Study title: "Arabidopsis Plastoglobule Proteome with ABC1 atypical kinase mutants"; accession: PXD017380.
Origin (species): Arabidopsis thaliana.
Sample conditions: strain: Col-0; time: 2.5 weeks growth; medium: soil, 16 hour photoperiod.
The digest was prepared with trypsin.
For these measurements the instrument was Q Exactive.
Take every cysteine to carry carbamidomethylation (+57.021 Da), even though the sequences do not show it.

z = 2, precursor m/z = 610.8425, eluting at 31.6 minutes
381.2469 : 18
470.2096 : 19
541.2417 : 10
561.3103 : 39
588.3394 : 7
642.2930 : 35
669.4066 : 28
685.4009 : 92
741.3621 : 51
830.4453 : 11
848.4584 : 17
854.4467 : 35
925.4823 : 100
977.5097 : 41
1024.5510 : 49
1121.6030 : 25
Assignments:
y3: 470.21
y4: 541.24
y5: 642.29
y6: 741.36
y7: 854.45
y8: 925.48
y9: 1024.55
y10: 1121.60
y10^2: 561.31
Ranked matches:
#1 VPVAIVTAYCK - 0.99
Modifications: only the fixed ones
Theoretical neutral mass: 1219.6635 Da
Mass error: +5.7 ppm
Matched intensity: 63%
Bond coverage: 8 of 10
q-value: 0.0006
Observed mass: 1219.670 Da
Residues whose order the peaks leave open: Y9-K11